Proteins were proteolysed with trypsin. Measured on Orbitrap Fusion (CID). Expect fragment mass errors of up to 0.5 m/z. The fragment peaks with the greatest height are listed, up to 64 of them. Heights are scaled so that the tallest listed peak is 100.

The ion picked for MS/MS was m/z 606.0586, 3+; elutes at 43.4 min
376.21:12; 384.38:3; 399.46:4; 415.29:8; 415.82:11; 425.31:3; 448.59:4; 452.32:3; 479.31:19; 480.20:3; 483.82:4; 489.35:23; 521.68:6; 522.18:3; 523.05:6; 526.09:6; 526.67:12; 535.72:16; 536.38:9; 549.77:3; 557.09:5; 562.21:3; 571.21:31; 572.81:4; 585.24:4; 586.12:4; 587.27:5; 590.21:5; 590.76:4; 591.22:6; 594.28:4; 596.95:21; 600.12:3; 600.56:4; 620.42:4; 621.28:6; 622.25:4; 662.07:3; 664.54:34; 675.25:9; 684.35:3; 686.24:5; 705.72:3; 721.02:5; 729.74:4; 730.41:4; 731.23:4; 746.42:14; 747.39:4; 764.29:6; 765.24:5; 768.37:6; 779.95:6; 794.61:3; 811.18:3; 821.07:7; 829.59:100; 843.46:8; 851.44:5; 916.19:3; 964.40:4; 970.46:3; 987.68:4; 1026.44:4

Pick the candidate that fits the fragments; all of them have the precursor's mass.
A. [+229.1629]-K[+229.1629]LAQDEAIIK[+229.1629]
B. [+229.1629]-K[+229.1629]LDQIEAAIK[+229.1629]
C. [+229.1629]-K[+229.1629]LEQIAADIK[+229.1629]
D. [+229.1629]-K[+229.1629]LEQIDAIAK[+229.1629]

The answer is [+229.1629]-K[+229.1629]LEQIAADIK[+229.1629], option C. Count of matched b and y ions: 7 for A, 5 for B, 13 for C and 9 for D.

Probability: 0.99
Peak annotations:
376.21 → y1
489.35 → y2
675.25 → y4
746.42 → y5
829.59 → b3
415.29 → b3++
479.31 → b4++
535.72 → b5++
571.21 → b6++
664.54 → b8++
747.39 → y5 isotope